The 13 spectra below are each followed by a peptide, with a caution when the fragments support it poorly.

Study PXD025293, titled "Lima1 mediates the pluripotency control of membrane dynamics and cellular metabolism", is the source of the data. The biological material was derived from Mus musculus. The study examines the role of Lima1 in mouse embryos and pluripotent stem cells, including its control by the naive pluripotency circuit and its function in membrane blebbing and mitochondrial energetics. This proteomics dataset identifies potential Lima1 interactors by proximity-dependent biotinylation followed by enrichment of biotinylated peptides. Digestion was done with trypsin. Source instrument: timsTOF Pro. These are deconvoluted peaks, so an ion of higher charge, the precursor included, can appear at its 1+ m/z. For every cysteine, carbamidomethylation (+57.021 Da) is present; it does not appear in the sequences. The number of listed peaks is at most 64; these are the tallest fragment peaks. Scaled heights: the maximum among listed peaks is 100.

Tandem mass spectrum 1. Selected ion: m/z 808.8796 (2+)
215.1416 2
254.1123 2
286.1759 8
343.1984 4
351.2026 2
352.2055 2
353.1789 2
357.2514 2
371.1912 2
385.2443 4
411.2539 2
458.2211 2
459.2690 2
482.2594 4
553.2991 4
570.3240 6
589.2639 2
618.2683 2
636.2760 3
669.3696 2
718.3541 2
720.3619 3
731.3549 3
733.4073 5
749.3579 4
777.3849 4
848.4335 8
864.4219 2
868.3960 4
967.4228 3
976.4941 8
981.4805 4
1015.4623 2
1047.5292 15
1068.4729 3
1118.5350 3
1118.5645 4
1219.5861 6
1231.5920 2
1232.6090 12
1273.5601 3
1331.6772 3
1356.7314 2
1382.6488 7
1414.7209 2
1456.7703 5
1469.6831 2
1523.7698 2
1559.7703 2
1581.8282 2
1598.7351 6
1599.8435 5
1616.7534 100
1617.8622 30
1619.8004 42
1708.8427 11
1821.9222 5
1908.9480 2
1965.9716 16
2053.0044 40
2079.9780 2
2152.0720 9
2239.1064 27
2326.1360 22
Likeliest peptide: FSYTHICAGASAFGK
Conf.: 90%
Close rivals: none in contention
Matched intensity: 28%
Protein match: Electron transfer flavoprotein subunit alpha, mitochondrial (Etfa, Q99LC5)
Ions assigned: {"y3": 351.20, "b5-H2O": 618.27, "b5": 636.28, "b6-H2O": 731.35, "b6": 749.36, "y9": 868.40, "y10": 981.48, "y11": 1118.54, "y12": 1219.59, "y13": 1382.65, "y14": 1469.68, "precursor": 1616.75}

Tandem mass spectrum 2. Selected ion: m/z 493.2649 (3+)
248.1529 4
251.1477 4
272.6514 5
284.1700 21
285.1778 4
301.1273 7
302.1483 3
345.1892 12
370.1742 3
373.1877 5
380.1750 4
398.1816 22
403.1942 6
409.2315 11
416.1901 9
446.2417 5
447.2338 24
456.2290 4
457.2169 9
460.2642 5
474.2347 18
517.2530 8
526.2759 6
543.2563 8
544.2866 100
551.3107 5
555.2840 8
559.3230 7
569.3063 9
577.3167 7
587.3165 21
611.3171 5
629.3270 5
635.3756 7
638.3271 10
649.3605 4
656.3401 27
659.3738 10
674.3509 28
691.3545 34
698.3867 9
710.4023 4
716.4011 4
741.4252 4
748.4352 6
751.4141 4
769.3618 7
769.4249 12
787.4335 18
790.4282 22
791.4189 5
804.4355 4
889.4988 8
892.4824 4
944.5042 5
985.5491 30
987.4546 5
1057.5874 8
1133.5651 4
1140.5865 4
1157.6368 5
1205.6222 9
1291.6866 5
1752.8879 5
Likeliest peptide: AFTAT(-18.01)LSLFPYHK
Conf.: 45%
Close rivals: AFT(-18.01)ATLSLFPYHK, probability 40%
Same sequence; the site is what is uncertain.
Protein match: Nardilysin (Nrdc, Q8BHG1)
Ions assigned (first sequence): {"y4++": 272.65, "y2": 284.17, "YH internal": 301.13, "b3-H2O": 302.15, "b4-H2O": 373.19, "PYH internal": 398.18, "FTAT(-18.01) internal": 403.19, "y7++": 446.24, "y3": 447.23, "b5-H2O": 456.23, "b5": 474.23, "y4-H2O": 526.28, "y4": 544.29, "a6": 559.32, "b6-H2O": 569.31, "b6": 587.32, "b7-H2O": 656.34, "b7": 674.35, "y5": 691.35, "b8-H2O": 769.42, "b8": 787.43, "y6": 804.44}

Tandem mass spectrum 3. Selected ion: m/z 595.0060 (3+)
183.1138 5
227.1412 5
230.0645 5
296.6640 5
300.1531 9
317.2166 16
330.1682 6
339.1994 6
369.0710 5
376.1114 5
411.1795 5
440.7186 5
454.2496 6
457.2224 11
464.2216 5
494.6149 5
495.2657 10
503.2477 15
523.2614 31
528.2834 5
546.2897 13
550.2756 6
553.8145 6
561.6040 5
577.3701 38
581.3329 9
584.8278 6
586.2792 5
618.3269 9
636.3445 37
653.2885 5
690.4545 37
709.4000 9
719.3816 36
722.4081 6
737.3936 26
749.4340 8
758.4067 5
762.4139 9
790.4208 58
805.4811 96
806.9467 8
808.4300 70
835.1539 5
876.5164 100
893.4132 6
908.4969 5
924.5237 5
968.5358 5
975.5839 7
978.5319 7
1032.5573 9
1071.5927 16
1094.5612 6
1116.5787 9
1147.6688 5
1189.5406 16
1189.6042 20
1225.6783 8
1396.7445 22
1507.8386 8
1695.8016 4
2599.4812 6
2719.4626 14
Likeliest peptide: SGQHLITAVADLLFGLK
Conf.: 99%
Close rivals: none in contention
Matched intensity: 64%
Ions assigned: {"ADL internal": 300.15, "y3": 317.22, "b9++": 454.25, "a5": 495.27, "b5": 523.26, "y5": 577.37, "b6": 636.34, "y6": 690.45, "a7": 709.40, "b7-H2O": 719.38, "b7": 737.39, "b15++": 762.41, "b8-H2O": 790.42, "y7": 805.48, "b8": 808.43, "y8": 876.52, "y9": 975.58, "b10": 978.53, "y11": 1147.67}

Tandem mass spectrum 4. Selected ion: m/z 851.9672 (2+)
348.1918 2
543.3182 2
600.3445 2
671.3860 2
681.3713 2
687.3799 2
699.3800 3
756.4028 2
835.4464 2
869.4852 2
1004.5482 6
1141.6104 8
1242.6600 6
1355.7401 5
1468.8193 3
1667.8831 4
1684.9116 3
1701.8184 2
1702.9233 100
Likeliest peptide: YAILTHGIFSGPAISR
Conf.: 99%
Close rivals: none in contention
Matched intensity: 93%
Ions assigned: {"b3": 348.19, "y5": 543.32, "y6": 600.34, "a6": 671.39, "b6-H2O": 681.37, "y7": 687.38, "b6": 699.38, "b7": 756.40, "b8": 869.49, "y10": 1004.55, "y11": 1141.61, "y12": 1242.66, "y13": 1355.74, "y14": 1468.82, "precursor": 1702.92}

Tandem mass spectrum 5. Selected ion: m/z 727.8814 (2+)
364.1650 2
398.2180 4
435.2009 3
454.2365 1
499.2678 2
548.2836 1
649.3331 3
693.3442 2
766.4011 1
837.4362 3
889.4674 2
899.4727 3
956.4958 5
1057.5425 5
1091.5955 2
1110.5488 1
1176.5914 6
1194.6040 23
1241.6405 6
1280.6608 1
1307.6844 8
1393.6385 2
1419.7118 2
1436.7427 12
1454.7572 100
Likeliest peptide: FLHTGHLTIAGCK
Conf.: 99%
Close rivals: none in contention
Matched intensity: 86%
Protein match: Cysteine--tRNA ligase, cytoplasmic (Cars1, Q9ER72)
Ions assigned: {"y3": 364.17, "b3": 398.22, "y4": 435.20, "b8++": 454.24, "b4": 499.27, "y5": 548.28, "y6": 649.33, "b6": 693.34, "b8-H2O": 889.47, "y8": 899.47, "y9": 956.50, "y10": 1057.54, "b10": 1091.60, "y11-H2O": 1176.59, "y11": 1194.60, "y12": 1307.68, "precursor": 1454.76}

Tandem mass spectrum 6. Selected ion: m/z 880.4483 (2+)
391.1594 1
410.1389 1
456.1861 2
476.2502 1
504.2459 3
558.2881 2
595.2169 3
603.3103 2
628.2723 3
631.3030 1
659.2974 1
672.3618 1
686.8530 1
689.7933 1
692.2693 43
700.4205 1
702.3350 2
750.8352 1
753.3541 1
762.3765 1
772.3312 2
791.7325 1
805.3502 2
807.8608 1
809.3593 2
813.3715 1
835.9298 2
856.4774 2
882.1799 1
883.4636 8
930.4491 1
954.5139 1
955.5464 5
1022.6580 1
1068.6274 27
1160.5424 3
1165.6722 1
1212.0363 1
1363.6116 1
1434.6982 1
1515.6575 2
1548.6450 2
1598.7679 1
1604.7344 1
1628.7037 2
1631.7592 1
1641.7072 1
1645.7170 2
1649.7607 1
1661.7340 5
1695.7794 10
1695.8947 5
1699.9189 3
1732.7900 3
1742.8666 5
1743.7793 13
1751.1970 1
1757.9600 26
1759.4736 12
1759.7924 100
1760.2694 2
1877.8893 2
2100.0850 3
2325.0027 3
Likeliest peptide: IGLIHGHQVIPWGDM(+15.99)A
Conf.: 80%
Close rivals: none in contention
Ions assigned: {"PWGD internal": 456.19, "y5": 595.22, "y6-CH4SO": 628.27, "y6": 692.27, "y7": 805.35, "b15++": 835.93, "b8": 856.48, "b9": 955.55, "b10": 1068.63, "b11": 1165.67, "y12": 1363.61}

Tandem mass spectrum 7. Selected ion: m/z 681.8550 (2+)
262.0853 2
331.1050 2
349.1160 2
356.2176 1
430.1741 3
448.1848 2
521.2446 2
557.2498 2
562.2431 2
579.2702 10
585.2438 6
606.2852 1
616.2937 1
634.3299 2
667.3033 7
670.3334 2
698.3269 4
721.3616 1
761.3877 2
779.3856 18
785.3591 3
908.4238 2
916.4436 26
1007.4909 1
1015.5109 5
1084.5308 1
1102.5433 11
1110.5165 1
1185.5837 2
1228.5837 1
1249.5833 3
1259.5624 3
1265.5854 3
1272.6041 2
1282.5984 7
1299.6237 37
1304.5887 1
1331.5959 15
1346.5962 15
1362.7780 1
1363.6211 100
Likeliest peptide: IELVM(+15.99)SQANVSR
Conf.: 65%
Close rivals: none in contention
Ions assigned: {"b3": 356.22, "y7": 761.39, "y8": 908.42, "y9": 1007.49, "b10-NH3": 1084.53}

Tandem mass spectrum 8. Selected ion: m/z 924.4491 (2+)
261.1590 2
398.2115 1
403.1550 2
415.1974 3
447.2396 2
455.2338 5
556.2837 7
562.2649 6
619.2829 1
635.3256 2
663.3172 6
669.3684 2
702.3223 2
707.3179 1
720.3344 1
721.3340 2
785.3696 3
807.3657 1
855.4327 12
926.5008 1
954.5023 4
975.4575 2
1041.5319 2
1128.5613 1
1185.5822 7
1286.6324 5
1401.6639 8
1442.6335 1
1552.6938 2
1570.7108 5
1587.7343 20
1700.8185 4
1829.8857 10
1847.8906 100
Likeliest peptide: FLWDTGSSVGEITGHNK
Conf.: 99%
Close rivals: none in contention
Matched intensity: 91%
Protein match: WD repeat-containing protein 1 (Wdr1, O88342)
Ions assigned: {"b2": 261.16, "y3": 398.21, "LWD internal": 415.20, "b3": 447.24, "y4": 455.23, "y5": 556.28, "b4": 562.26, "b5": 663.32, "y6": 669.37, "b6-H2O": 702.32, "b6": 720.33, "b15-H2O++": 785.37, "b7": 807.37, "y8": 855.43, "y9": 954.50, "b9-H2O": 975.46, "y10": 1041.53, "y11": 1128.56, "y12": 1185.58, "y13": 1286.63, "y14": 1401.66, "y15-NH3": 1570.71, "b15": 1587.73, "y16": 1700.82, "precursor": 1847.89}

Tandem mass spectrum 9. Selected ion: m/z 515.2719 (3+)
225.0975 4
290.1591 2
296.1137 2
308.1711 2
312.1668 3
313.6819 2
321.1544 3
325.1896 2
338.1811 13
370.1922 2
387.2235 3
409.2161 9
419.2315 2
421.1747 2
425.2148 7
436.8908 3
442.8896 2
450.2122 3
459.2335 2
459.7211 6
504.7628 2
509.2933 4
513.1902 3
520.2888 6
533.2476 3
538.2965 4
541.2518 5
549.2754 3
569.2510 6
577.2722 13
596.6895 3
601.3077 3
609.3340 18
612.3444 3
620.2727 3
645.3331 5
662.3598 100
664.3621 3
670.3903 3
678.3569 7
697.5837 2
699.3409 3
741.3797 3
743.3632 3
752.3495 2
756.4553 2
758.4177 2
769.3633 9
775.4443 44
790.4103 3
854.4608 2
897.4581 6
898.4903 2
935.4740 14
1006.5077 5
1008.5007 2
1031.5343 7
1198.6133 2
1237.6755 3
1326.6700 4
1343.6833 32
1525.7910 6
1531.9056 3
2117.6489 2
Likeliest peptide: TVHSLACLLT(-18.01)QYR
Conf.: 85%
Close rivals: none in contention
Matched intensity: 65%
Protein match: Multifunctional protein CAD (Cad, B2RQC6)
Ions assigned: {"HS internal": 225.10, "y2-NH3": 321.15, "b3": 338.18, "HSLA internal": 409.22, "b4": 425.21, "y7-H2O++": 459.23, "b5-H2O": 520.29, "b5": 538.30, "y4": 549.28, "b6": 609.33, "y5-NH3": 645.33, "y5": 662.36, "y6-NH3": 758.42, "b7": 769.36, "y6": 775.44, "y7": 935.47, "y8": 1006.51, "y11": 1343.68}

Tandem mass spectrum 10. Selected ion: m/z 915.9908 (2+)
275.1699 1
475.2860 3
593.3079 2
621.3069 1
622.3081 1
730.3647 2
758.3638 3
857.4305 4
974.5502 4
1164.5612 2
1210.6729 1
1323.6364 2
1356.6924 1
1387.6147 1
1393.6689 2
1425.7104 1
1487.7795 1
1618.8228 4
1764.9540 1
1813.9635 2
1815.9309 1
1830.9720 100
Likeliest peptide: VIMNYHVGETVLSLQK
Conf.: 99%
Close rivals: none in contention
Matched intensity: 92%
Protein match: Splicing factor 3B subunit 3 (Sf3b3, Q921M3)
Ions assigned: {"y2": 275.17, "y4": 475.29, "a5": 593.31, "b5": 621.31, "b11++": 622.31, "a6": 730.36, "b6": 758.36, "b7": 857.43, "y9": 974.55, "y11": 1210.67, "b12": 1356.69, "b13-H2O": 1425.71, "y13": 1487.78, "y14": 1618.82, "precursor": 1830.97}

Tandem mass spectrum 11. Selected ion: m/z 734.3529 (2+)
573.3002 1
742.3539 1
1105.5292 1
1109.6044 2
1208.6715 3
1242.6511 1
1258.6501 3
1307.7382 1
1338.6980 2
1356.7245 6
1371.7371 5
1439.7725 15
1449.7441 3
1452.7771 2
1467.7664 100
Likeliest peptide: FSQSYLFFWDK
Conf.: 60%
Close rivals: none in contention
Ions assigned: {"y5": 742.35, "y8": 1105.53}

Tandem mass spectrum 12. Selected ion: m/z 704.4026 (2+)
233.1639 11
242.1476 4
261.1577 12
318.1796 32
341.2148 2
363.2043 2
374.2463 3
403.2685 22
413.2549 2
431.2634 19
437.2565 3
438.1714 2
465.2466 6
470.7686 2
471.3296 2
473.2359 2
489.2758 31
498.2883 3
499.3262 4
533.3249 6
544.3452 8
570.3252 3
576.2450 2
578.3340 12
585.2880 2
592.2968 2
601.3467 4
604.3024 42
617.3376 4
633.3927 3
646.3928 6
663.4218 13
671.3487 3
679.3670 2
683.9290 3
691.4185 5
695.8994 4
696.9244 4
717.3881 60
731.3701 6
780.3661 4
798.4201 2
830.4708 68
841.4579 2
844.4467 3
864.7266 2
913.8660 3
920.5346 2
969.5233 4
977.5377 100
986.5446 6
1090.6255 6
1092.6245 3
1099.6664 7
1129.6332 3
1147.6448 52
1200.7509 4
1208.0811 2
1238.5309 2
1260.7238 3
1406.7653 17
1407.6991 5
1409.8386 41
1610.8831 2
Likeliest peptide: FIGIFLIDGVTGR
Conf.: 99%
Close rivals: none in contention
Matched intensity: 71%
Protein match: ER membrane protein complex subunit 1 (Emc1, Q8C7X2)
Ions assigned: {"a2": 233.16, "b2": 261.16, "b3": 318.18, "a4": 403.27, "b4-H2O": 413.25, "b4": 431.26, "y5": 489.28, "b5": 578.33, "y6": 604.30, "a6": 663.42, "b6": 691.42, "y7": 717.39, "y8": 830.47, "y9": 977.54, "y10": 1090.63, "y11-H2O": 1129.63, "y11": 1147.64, "y12": 1260.72}

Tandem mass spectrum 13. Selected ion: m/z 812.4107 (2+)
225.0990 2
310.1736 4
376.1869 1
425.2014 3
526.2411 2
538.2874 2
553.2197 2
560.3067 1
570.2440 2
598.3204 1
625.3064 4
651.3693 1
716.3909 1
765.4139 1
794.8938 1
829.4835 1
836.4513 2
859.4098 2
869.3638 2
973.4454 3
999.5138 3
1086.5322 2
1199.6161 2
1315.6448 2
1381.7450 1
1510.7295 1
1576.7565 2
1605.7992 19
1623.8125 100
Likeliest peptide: HSGPFVYANILDYK
Conf.: 99%
Close rivals: none in contention
Matched intensity: 77%
Protein match: L-threonine 3-dehydrogenase, mitochondrial (Tdh, Q8K3F7)
Ions assigned: {"b2": 225.10, "y2": 310.17, "y3": 425.20, "b5": 526.24, "y4": 538.29, "b6": 625.31, "y5": 651.37, "y6": 765.41, "y7": 836.45, "b8": 859.41, "b9": 973.45, "y8": 999.51, "b10": 1086.53, "b11": 1199.62, "precursor": 1623.81}